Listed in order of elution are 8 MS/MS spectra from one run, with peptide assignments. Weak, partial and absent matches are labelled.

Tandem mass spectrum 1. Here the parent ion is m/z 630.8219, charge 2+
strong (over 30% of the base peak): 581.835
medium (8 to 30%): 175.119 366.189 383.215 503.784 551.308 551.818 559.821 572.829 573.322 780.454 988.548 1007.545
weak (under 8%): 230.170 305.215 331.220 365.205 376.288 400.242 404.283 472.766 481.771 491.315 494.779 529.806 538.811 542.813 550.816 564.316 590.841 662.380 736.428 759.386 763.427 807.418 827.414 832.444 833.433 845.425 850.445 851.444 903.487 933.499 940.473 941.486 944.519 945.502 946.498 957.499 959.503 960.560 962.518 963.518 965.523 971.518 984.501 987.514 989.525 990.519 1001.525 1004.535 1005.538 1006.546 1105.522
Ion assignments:
175.119 y1
305.215 tag ion
331.220 y2
376.288 a1
400.242 y3-H3PO4
404.283 b1
491.315 b2
494.779 b7-H3PO4++
581.835 p-H3PO4++
662.380 b4
759.386 y7-H3PO4
763.427 b5
832.444 b6-H3PO4
988.548 b7-H3PO4
Likeliest peptide: [TMTpro]-VSGNTS[Phospho]RR [confident]
Molecular formula: C41[13C]7H87N16[15N]2O19P
Source protein: Heterogeneous nuclear ribonucleoproteins C1/C2 (Hnrnpc, Q9Z204)
Location: 161-168
Residues whose order the peaks leave open: G3-N4

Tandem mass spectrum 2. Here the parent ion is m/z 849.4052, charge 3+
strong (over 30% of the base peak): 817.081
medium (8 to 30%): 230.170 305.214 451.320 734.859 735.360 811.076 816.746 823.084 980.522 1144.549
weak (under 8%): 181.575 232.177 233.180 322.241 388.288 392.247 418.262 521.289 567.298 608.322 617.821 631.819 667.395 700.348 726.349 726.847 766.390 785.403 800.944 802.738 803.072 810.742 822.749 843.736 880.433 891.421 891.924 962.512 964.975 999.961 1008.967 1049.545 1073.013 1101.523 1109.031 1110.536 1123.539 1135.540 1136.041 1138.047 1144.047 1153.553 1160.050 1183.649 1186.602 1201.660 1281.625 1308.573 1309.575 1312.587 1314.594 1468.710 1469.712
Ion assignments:
305.214 tag ion
392.247 b1
451.320 y1
521.289 b2
567.298 b8++
608.322 b3
631.819 b9++
667.395 y3
700.348 b10++
734.859 b11-H3PO4++
735.360 b11-H3PO4++ M+1
766.390 b5
816.746 p-H3PO4+++
843.736 p-NH3+++
880.433 b6
891.421 b14-H3PO4++
891.924 b14-H3PO4++ M+1
962.512 y6-H2O
980.522 y6
1049.545 y7-H3PO4
1186.602 y8-H3PO4
1468.710 b11-H3PO4
1469.712 b11-H3PO4 M+1
Likeliest peptide: [TMTpro]-SESGTNPREHS[Phospho]PSESEK[TMTpro] [confident]
Molecular formula: C89[13C]14H167N26[15N]4O42P
Source protein: Transcriptional repressor NF-X1 (Nfx1, B1AY10)
Location: 137-153
Residues whose order the peaks leave open: G4-T5, P7-R8, P12-E14, S15-E16

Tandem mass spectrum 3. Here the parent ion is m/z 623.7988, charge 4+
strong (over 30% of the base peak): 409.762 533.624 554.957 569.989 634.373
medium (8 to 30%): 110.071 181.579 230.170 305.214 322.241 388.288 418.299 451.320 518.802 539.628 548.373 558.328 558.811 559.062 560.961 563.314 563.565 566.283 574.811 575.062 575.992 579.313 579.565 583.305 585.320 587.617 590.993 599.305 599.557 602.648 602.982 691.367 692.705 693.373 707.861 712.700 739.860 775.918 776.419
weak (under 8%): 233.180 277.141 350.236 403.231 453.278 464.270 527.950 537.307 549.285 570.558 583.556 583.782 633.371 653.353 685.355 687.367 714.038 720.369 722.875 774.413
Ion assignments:
110.071 imm(H)
305.214 tag ion
409.762 y4++
418.299 b1
451.320 y1
464.270 b5++
599.305 p-H3PO4++++
599.557 p-H3PO4++++ M+1
634.373 b3
Likeliest peptide: [TMTpro]-ITDHRHM[Oxidation]S[Phospho]ES[Phospho]PNRK[TMTpro] [probable]
Molecular formula: C85[13C]14H166N28[15N]4O36P2S
Source protein: Peptidyl-prolyl cis-trans isomerase G (Ppig, A2AR02)
Location: 404-417
Residues whose order the peaks leave open: T2-D3, H4-R5, H6-S10, P11-R13

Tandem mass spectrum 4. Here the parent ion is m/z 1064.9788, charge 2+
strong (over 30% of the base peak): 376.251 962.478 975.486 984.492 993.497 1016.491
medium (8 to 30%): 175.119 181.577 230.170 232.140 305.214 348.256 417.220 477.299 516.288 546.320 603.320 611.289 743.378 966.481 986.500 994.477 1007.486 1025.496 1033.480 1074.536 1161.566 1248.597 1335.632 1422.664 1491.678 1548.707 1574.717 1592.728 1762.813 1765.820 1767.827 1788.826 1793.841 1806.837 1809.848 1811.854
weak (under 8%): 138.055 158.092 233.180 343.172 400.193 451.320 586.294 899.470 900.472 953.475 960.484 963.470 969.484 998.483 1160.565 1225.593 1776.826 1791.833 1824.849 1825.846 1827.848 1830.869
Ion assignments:
158.092 y1-NH3
175.119 y1
232.140 y2
305.214 tag ion
343.172 y3-NH3
348.256 a1
376.251 b1
400.193 y4-NH3
417.220 y4
477.299 b2
516.288 y5
546.320 b3-H3PO4
586.294 y6-NH3
603.320 y6
743.378 y8-CH4SO
899.470 y10-CH4SO
900.472 y10-CH4SO M+1
963.470 y10
986.500 y11-CH4SO
1033.480 y11-NH3
1160.565 y13-CH4SO
1161.566 y13-CH4SO M+1
Likeliest peptide: [TMTpro]-ATS[Phospho]SSSSSSGVGM[Oxidation]SVGQGR [possible] or [TMTpro]-ATSS[Phospho]SSSSSGVGM[Oxidation]SVGQGR [unlikely] or [TMTpro]-ATSSS[Phospho]SSSSGVGM[Oxidation]SVGQGR [unlikely] or [TMTpro]-ATSSSS[Phospho]SSSGVGM[Oxidation]SVGQGR [unlikely]
Positional isomers that this scan does not fully resolve.
Source protein: Lamin-B2 (Lmnb2, P21619)
Location: 395-413

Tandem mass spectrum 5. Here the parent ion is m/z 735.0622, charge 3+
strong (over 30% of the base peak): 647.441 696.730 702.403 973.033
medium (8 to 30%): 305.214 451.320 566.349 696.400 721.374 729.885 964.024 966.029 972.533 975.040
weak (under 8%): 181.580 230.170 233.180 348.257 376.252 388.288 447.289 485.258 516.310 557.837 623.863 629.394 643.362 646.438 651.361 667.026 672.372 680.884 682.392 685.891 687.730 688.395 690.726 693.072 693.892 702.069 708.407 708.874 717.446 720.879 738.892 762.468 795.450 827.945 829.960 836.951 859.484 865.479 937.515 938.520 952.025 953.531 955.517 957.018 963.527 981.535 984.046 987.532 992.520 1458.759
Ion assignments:
305.214 tag ion
348.257 a1
376.252 b1
447.289 b2
451.320 y1
485.258 int(DRGR)
516.310 b3-H3PO4
557.837 y7-NH3++
566.349 y7++
623.863 y8++
629.394 b4-H3PO4
647.441 y3
672.372 b10-H3PO4++
702.403 p-H3PO4+++
729.885 b11-H3PO4++
762.468 y4
795.450 y11++
827.945 b13-H3PO4++
829.960 y12-H3PO4++
859.484 b6-H3PO4
865.479 y13-H3PO4++
1458.759 b11-H3PO4
Likeliest peptide: [TMTpro]-AAS[Phospho]LTEDRGRDPVK[TMTpro] [confident]
Molecular formula: C78[13C]14H158N23[15N]4O32P
Source protein: Eukaryotic translation initiation factor 4 gamma 1 (Eif4g1, Q6NZJ6)
Location: 1209-1222
Residues whose order the peaks leave open: L4-E6, R8-R10, P12-V13

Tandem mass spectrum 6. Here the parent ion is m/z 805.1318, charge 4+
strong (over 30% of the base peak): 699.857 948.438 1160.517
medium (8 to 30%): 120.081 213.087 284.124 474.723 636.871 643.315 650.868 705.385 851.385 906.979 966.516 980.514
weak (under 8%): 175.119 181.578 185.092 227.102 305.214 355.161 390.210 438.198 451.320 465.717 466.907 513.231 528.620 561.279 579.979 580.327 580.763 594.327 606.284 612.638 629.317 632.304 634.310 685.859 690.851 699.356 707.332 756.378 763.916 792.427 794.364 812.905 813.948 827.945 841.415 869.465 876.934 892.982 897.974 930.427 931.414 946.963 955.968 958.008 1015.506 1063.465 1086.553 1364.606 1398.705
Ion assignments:
120.081 imm(F)
175.119 y1
185.092 int(PD-CO)
213.087 int(PD)
227.102 int(PE)
284.124 int(PEG)
305.214 tag ion
355.161 int(PEGA)
390.210 y3
465.717 y9-H2O++
466.907 b9+++
474.723 y9++
513.231 int(PEGATG)
561.279 b12+++
580.763 y11++
594.327 b8-H3PO4++
606.284 y5
634.310 b8-H2O++
643.315 b8++
650.868 b9-H3PO4++
690.851 b9-H2O++
699.857 b9++
705.385 b3
707.332 y6
763.916 b11-H3PO4++
792.427 b12-H3PO4++
794.364 y7
812.905 b11++
827.945 b13-H3PO4++
841.415 b12++
851.385 y8
876.934 b13++
906.979 b15-H3PO4++
930.427 y9-H2O
931.414 y9-NH3
946.963 b15-H2O++
948.438 y9
955.968 b15++
980.514 b16-H3PO4++
1063.465 y10
1086.553 b18-H3PO4++
1160.517 y11
1364.606 y13
1398.705 b9
Likeliest peptide: [TMTpro]-REDS[Phospho]RGSLIPEGATGFPDPGSTSENTR [probable] or [TMTpro]-REDSRGS[Phospho]LIPEGATGFPDPGSTSENTR [unlikely]
Positional isomers that this scan does not fully resolve.
Molecular formula: C124[13C]7H211N38[15N]2O52P
Source protein: Dedicator of cytokinesis protein 11 (Dock11, A2AF47)
Location: 1234-1260
Residues whose order the peaks leave open: R1-D3, S4-L8, P10-E11, S23-E24, N25-T26

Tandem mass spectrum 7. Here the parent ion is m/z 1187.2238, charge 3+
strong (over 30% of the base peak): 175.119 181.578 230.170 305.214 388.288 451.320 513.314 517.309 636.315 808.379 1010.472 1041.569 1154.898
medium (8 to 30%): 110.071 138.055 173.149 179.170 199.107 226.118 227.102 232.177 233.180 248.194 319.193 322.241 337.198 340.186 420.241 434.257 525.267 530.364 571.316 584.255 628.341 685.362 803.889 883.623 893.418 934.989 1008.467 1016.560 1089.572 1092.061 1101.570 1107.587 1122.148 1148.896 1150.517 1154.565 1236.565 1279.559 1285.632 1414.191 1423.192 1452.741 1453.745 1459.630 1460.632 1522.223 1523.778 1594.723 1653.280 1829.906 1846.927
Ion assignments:
175.119 y1
305.214 tag ion
420.241 b1
517.309 y4
525.267 int(PQALD)
636.315 b3
808.379 b13-H3PO4++
893.418 b6
1041.569 y9
1092.061 y20-H3PO4++
1150.517 b9
1154.565 p-H3PO4+++
1154.898 p-H3PO4+++ M+1
1279.559 b10
1452.741 y13
1453.745 y13 M+1
1523.778 y14
1829.906 y17-NH3
1846.927 y17
Likeliest peptide: [TMTpro]-DTDAGEGAEEPRT[Phospho]PPEAPQGEPQALDTLQR [probable]
Molecular formula: C139[13C]7H233N40[15N]2O59P
Source protein: Nuclear factor NF-kappa-B p100 subunit (Nfkb2, Q9WTK5)
Location: 413-442
Residues whose order the peaks leave open: T2-D3, A4-E6, G7-E9, P11-T13, P14-E16, P18-E21, P22-D26, T27-Q29

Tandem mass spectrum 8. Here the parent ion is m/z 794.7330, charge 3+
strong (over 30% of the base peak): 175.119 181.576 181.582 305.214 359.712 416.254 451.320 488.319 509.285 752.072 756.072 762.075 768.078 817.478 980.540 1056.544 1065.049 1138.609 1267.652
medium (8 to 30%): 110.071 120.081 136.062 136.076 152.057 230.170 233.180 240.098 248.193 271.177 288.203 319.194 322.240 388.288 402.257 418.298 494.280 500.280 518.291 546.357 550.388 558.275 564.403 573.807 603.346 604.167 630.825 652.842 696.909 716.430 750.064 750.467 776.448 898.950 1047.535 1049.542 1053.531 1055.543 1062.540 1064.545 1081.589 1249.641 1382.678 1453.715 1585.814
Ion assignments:
136.076 imm(Y)
175.119 y1
271.177 y2-NH3
288.203 y2
305.214 tag ion
359.712 b4-H3PO4++
416.254 b5-H3PO4++
488.319 y4
509.285 b7-H3PO4++
558.275 b7++
573.807 b8-H3PO4++
603.346 y5
652.842 b10-H3PO4++
716.430 y6
762.075 p-H3PO4+++
817.478 y7
898.950 b14-H3PO4++
980.540 y8
1055.543 b17-H3PO4++
1081.589 y9
1138.609 y10
1249.641 y11-H2O
1267.652 y11
1382.678 y12
1453.715 y13
Likeliest peptide: [TMTpro]-RTSS[Phospho]IADEGTYTLDSILR [likely] or [TMTpro]-RTS[Phospho]SIADEGTYTLDSILR [unlikely] or [TMTpro]-RT[Phospho]SSIADEGTYTLDSILR [unlikely]
Positional isomers that this scan does not fully resolve.
Source protein: Unconventional myosin-Va (Myo5a, Q99104)
Location: 1647-1664

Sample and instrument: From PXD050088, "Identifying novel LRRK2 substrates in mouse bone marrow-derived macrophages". Species: Mus musculus. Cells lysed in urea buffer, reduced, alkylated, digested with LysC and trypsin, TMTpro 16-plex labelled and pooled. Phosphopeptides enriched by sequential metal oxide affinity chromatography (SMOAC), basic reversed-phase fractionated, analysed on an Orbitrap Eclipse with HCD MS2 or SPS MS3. Recorded for this sample: material: bone marrow-derived macrophages. The proteins had been digested by trypsin. The peptide ions were fragmented by HCD; the mass spectrometer was Orbitrap Eclipse.